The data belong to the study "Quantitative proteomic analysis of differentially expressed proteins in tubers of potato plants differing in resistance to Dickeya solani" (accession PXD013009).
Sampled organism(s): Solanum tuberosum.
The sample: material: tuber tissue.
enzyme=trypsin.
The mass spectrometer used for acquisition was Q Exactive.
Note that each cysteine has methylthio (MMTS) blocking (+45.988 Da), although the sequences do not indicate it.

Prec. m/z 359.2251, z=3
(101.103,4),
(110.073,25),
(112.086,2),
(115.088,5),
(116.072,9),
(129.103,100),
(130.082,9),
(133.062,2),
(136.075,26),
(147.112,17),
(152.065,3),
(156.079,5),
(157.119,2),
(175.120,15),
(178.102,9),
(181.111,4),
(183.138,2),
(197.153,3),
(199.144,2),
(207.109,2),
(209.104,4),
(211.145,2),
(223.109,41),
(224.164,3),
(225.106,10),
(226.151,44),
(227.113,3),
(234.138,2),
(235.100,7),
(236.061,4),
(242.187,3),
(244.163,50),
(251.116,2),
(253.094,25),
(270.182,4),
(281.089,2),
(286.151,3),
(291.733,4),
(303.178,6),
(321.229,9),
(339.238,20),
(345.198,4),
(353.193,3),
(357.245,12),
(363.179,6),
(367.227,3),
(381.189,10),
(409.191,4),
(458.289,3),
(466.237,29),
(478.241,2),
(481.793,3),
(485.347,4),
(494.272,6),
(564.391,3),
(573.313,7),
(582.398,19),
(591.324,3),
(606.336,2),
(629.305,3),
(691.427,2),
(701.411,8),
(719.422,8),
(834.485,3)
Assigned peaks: 147.112 y1 +K, 244.163 y2 +P, 357.245 y3 +L, 485.347 y4 +K, 582.398 y5 +P, 834.485 y7 +DH, 481.793 y8++ +K, 242.187 b2 +LK, 494.272 b4 +DH, 591.324 b5 +P, 719.422 b6 +K, 129.103 y1-H2O, 339.238 y3-H2O, 573.313 b5-H2O, 701.411 b6-H2O, 691.427 a6, 381.189 internal-KDH, 478.241 internal-KDHP, 110.073 imm H
Best match: LKDHPKLPK (high)
Mods: none | Formula: C50H86N14O12 | Cleavages seen: 7 of 8 | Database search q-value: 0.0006 | Residues the ladder does not order: D3-H4